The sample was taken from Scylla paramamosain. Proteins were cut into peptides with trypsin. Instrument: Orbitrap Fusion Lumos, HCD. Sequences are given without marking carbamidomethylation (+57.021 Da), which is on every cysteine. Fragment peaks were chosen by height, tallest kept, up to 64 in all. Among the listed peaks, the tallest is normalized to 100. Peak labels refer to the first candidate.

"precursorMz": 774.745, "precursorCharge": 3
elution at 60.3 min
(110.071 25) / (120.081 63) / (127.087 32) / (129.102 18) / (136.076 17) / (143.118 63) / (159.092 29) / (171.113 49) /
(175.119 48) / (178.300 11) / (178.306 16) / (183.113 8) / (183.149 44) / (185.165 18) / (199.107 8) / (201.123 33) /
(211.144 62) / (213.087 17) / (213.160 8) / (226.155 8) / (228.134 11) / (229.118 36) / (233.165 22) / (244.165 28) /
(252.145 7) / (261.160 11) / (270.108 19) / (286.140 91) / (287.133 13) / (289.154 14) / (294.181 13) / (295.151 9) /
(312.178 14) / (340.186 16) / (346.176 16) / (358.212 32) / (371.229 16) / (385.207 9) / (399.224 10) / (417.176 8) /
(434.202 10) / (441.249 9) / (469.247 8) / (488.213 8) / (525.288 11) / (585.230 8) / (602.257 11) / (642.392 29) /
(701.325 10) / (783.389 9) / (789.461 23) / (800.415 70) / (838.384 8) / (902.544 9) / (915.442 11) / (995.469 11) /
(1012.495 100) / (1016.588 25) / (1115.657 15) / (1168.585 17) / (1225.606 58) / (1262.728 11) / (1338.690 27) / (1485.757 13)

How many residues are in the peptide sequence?
21 residues long.

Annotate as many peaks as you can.
175.12	y1 +R
312.18	y2 +H
525.29	y4 +NV
800.42	y6 +FQ
915.44	y7 +D
1012.50	y8 +P
1168.59	y10 +GV
1225.61	y11 +G
1338.69	y12 +L
1485.76	y13 +F
171.11	b2 +GL
286.14	b3 +D
399.22	b4 +L
295.15	y2-NH3
783.39	y6-NH3
995.47	y8-NH3
143.12	a2
371.23	a4
183.15	internal-PL-CO
185.17	internal-LV-CO
201.12	internal-LD-CO
211.14	internal-PL
213.09	internal-PD
213.16	internal-LV
228.13	internal-LGG
229.12	internal-LD
233.17	internal-LF-CO
261.16	internal-LF
340.19	internal-EPL
358.21	internal-PLF
488.21	internal-PDFQ
602.26	internal-PDFQN
701.33	internal-PDFQNV
110.07	immonium H
120.08	immonium F

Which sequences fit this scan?
GLDLVEPLFLGGVPDFQNVHR (confidence 0.99)

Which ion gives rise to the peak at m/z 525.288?
Ion: y4. m/z: 525.288. Corresponds to the last 4 residues (NVHR), charge 1+.